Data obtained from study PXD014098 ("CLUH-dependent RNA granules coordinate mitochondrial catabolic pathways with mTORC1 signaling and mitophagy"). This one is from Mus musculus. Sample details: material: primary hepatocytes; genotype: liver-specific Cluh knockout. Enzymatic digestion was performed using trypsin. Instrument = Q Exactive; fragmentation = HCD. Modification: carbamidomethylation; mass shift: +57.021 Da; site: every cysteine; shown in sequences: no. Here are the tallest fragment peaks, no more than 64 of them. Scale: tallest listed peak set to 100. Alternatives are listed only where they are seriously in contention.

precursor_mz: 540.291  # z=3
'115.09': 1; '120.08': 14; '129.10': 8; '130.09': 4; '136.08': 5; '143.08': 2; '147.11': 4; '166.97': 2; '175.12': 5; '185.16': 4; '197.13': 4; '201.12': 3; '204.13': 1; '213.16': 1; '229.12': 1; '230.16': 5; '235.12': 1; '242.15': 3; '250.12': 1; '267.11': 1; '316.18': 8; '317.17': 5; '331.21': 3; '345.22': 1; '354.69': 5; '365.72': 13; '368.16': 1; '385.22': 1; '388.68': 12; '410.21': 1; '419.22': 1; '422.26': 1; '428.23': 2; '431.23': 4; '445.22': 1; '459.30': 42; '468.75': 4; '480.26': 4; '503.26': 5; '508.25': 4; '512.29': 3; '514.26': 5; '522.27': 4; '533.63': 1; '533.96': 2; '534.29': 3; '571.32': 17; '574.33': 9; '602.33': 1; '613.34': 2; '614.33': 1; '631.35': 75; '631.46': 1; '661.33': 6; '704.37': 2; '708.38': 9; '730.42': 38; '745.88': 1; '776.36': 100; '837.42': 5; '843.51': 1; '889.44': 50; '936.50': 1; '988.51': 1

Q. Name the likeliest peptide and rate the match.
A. LRDEFDIVGDVRGK
Estimated confidence: very strong, 99%

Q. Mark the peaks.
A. F immonium 120.08; y(1)-H2O 129.10; y(1)-NH3 130.09; y(1) 147.11; internal IV-CO 185.16; internal DI-CO 201.12; y(2) 204.13; internal IV 213.16; internal DI 229.12; y(4)++ 230.16; y(6)++ 316.18; y(7)++ 365.72; b(3) 385.22; b(6)++ 388.68; y(8)++ 422.26; internal GDVR 428.23; b(7)++ 445.22; y(4) 459.30; b(4) 514.26; precursor-H2O+++ 534.29; y(5) 574.33; y(6)-H2O 613.34; y(6)-NH3 614.33; y(6) 631.35; b(5) 661.33; y(7) 730.42; b(6) 776.36; y(8) 843.51; b(7) 889.44; b(8) 988.51

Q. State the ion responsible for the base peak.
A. Ion b(6) is the peak at m/z 776.36: the first 6 residues (LRDEFD), charge 1+.

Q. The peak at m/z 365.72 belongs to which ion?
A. m/z 365.72 is assigned as y(7)++, that is, the last 7 residues (VGDVRGK), charge 2+.

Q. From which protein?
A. Alanine--glyoxylate aminotransferase 2, mitochondrial (Agxt2, Q3UEG6), residues 420 to 433.

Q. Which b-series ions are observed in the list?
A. b3, b4, b5, b6, b7 and b8.